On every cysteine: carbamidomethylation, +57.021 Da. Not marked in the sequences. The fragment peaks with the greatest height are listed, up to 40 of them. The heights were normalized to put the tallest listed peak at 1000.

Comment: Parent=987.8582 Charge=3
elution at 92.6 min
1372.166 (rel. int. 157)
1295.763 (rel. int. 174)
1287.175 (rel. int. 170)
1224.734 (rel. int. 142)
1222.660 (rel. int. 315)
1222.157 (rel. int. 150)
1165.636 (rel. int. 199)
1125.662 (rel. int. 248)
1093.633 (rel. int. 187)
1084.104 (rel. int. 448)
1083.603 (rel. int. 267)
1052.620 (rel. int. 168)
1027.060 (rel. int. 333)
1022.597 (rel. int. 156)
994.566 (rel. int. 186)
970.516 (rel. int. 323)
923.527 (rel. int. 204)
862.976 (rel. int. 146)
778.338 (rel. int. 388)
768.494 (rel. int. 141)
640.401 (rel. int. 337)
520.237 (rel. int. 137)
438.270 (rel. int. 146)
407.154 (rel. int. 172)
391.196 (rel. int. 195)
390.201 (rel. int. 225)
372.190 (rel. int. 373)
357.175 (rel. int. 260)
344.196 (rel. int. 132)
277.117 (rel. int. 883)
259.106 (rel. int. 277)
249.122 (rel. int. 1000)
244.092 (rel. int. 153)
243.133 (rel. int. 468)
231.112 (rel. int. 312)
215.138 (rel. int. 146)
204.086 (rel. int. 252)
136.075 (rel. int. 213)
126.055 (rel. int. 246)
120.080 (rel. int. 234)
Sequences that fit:
1. EFLENYLLTDEGLEAVNKDKPLGAVAL, probability 90%
Modifications: none | Molecular formula: C134H213N31O44 | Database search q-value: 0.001 | From protein: Maltose/maltodextrin-binding periplasmic protein (malE, P0AEX9) | Protein positions: 304-330 | Taxon: Escherichia coli
Fragment assignments: 249.122 = a2; 277.117 = b2; 243.133 = int(LE); 1084.104 = y21++ iso1; 778.338 = b6-H2O; 372.190 = b3-H2O; 640.401 = y7; 1027.060 = y20++; 970.516 = y19++; 1222.660 = y23++ iso1; 259.106 = b2-H2O; 1083.603 = y21++; 357.175 = int(LEN); 1125.662 = y11; 120.080 = immonium F; 390.201 = b3; 136.075 = immonium Y; 391.196 = int(NYL); 1295.763 = y13; 407.154 = int(ENY); 244.092 = int(EN); 1222.157 = y23++; 438.270 = int(PLGAV); 215.138 = int(LT); 1224.734 = y12; 768.494 = y8; 520.237 = int(LENY)

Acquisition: Sample: Saccharomyces cerevisiae. Conditions of this sample: strain: BY4742 derivative; material: purified oligosaccharyltransferase complex; genotype: OST3 complex only (ost6 deletion, OST3 overexpression, OST4-1D4 tag); extract: tryptic peptides, EndoH deglycosylated. Enzymatic digestion was performed using trypsin. Acquisition details: instrument Q Exactive, fragmentation HCD.